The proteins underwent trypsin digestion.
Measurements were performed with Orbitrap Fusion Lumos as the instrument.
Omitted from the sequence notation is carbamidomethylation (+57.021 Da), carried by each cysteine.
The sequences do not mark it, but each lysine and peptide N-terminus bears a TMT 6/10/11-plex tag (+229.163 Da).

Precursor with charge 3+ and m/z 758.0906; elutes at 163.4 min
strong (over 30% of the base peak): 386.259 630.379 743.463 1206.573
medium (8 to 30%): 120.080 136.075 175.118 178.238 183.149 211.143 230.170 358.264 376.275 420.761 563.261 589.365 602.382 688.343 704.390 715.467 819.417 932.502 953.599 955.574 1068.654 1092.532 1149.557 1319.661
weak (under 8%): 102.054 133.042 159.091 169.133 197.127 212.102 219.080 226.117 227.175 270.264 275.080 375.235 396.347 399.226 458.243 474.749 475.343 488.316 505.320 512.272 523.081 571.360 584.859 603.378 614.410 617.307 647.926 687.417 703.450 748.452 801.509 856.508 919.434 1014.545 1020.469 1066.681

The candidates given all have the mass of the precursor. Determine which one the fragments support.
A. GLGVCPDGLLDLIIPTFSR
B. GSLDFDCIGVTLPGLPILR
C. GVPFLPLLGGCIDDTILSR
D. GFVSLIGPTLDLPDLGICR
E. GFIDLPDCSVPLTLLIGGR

Choice C (GVPFLPLLGGCIDDTILSR).

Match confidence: 0.99
Matched peaks:
- 743.463: b5+
- 630.379: b4+
- 1206.573: y11+
- 386.259: b2+
- 120.080: Imm-F
- 211.143: int. LP
- 819.417: y7+
- 183.149: int. LP-CO
- 1149.557: y10+
- 1319.661: y12+
- 953.599: b7+
- 715.467: a5+
- 589.365: y5+
- 230.170: intact tag
- 704.390: y6+
- 175.118: y1+
- 932.502: y8+
- 602.382: a4+
- 358.264: a2+
- 1092.532: y9+
- 375.235: y3+
- 275.080: int. GGC
- 197.127: int. VP
- 169.133: int. VP-CO
- 133.042: Imm-C(cam)
- 1066.681: b8+
- 488.316: y4+
- 571.360: y5-H2O+
- 458.243: y8-NH3++
- 227.175: int. LL